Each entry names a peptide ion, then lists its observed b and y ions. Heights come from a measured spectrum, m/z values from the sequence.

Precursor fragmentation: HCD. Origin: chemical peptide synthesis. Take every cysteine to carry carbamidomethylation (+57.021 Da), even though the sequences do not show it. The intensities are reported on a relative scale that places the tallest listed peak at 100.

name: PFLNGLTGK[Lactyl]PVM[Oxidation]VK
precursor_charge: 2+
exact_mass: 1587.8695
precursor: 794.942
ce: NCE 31
mz: [147.113, 245.128, 246.181, 358.213, 393.217, 474.265, 492.285, 500.777, 529.277, 589.338, 598.837, 642.361, 672.355, 743.409, 746.416, 789.454, 846.475, 947.523, 1000.546, 1060.607, 1117.629, 1196.667, 1231.672, 1343.703, 1344.755]
y: [29, 100, 3, 22, 12, 3, 4, 1, 10, 62, 5, 16, 4, 7, 3, 4, 18, 41, 9, 6, 13, 3, 15, 2, 8]
assignment: ["y1", "b2", "y2", "b3", "y3", "y8++", "y4", "b9++", "b5", "y5", "b11++", "b6", "b12++", "b7", "y13++", "y6", "y7", "y8", "b9", "y9", "y10", "b11", "y11", "b12", "y12"]

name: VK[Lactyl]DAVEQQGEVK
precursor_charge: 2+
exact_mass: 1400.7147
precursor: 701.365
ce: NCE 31
mz: [147.113, 246.181, 300.192, 375.224, 415.219, 421.716, 432.245, 486.256, 514.256, 560.304, 578.778, 585.324, 651.830, 688.362, 714.367, 817.405, 842.425, 916.473, 970.484, 987.511, 1027.505, 1102.537, 1156.548, 1302.654]
y: [32, 12, 42, 3, 49, 2, 21, 25, 3, 13, 1, 2, 7, 17, 25, 36, 1, 23, 2, 30, 1, 100, 2, 3]
assignment: ["y1", "y2", "b2", "y3", "b3", "b7++", "y4", "b4", "b9++", "y5", "b10++", "b5", "y11++", "y6", "b6", "y7", "b7", "y8", "b8", "y9", "b9", "y10", "b10", "y11"]

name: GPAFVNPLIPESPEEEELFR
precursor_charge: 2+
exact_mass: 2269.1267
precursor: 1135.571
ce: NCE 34
mz: [155.081, 175.119, 226.119, 322.187, 373.187, 435.271, 472.255, 564.314, 586.298, 693.357, 822.399, 909.519, 1048.495, 1058.533, 1361.622, 1474.706, 1587.790, 1684.843, 1798.886, 1897.954]
y: [8, 11, 20, 2, 6, 6, 6, 8, 4, 5, 5, 3, 7, 3, 100, 11, 5, 29, 10, 2]
assignment: ["b2", "y1", "b3", "y2", "b4", "y3", "b5", "y4", "b6", "y5", "y6", "b9", "y8", "y18++", "y11", "y12", "y13", "y14", "y15", "y16"]

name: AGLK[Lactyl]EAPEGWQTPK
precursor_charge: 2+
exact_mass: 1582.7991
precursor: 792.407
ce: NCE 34
mz: [129.066, 147.113, 242.150, 244.166, 345.213, 442.266, 471.738, 473.272, 571.309, 659.351, 716.373, 728.378, 845.415, 925.463, 942.468, 1013.505, 1142.548, 1342.664]
y: [2, 9, 14, 24, 13, 14, 2, 11, 7, 3, 25, 3, 4, 8, 100, 62, 51, 8]
assignment: ["b2", "y1", "b3", "y2", "y3", "b4", "y8++", "y4", "b5", "y5", "y6", "y12++", "y7", "b9", "y8", "y9", "y10", "y11"]

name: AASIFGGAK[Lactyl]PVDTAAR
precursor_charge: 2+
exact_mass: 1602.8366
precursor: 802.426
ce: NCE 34
mz: [143.081, 175.119, 230.114, 246.156, 317.193, 343.198, 418.241, 465.256, 529.285, 533.268, 604.309, 631.330, 632.336, 675.346, 729.389, 929.505, 1000.542, 1057.564, 1114.585, 1261.654, 1374.738, 1461.770]
y: [8, 13, 26, 2, 3, 5, 33, 2, 1, 11, 2, 2, 3, 1, 94, 26, 13, 33, 100, 75, 3, 2]
assignment: ["b2", "y1", "b3", "y2", "y3", "b4", "y4", "y8++", "y10++", "y5", "b7", "y12++", "y6", "b8", "y7", "y8", "y9", "y10", "y11", "y12", "y13", "y14"]

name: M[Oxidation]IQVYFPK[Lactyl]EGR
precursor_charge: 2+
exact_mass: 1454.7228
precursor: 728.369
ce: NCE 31
mz: [175.119, 232.140, 261.127, 329.680, 361.183, 389.185, 488.254, 548.281, 598.309, 641.313, 654.851, 658.352, 805.420, 968.484, 1067.552, 1195.611, 1224.597, 1308.695]
y: [67, 40, 81, 12, 19, 81, 41, 3, 20, 31, 3, 100, 76, 88, 52, 46, 3, 1]
assignment: ["y1", "y2", "b2", "y5++", "y3", "b3", "b4", "b8++", "y9++", "b10++", "y10++", "y5", "y6", "y7", "y8", "y9", "b9", "y10"]

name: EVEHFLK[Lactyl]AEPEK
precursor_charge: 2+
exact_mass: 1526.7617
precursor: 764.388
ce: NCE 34
mz: [147.113, 229.118, 276.155, 373.208, 478.248, 495.220, 502.251, 573.288, 585.811, 642.288, 650.333, 699.867, 755.372, 773.404, 886.488, 955.488, 1026.526, 1033.556, 1155.568, 1170.615, 1299.658, 1381.663]
y: [27, 9, 10, 100, 3, 18, 7, 17, 25, 24, 6, 4, 35, 25, 29, 22, 18, 44, 22, 15, 9, 2]
assignment: ["y1", "b2", "y2", "y3", "b7++", "b4", "y4", "y5", "y9++", "b5", "y10++", "y11++", "b6", "y6", "y7", "b7", "b8", "y8", "b9", "y9", "y10", "b11"]

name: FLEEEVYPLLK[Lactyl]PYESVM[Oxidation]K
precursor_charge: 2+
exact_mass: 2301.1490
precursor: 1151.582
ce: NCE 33
mz: [147.113, 261.160, 294.148, 390.202, 480.249, 519.245, 609.291, 648.288, 869.407, 1069.523, 1392.744, 1783.919]
y: [20, 59, 28, 47, 19, 37, 11, 24, 100, 16, 23, 45]
assignment: ["y1", "b2", "y2", "b3", "y4", "b4", "y5", "b5", "y7", "y8", "y11", "y14"]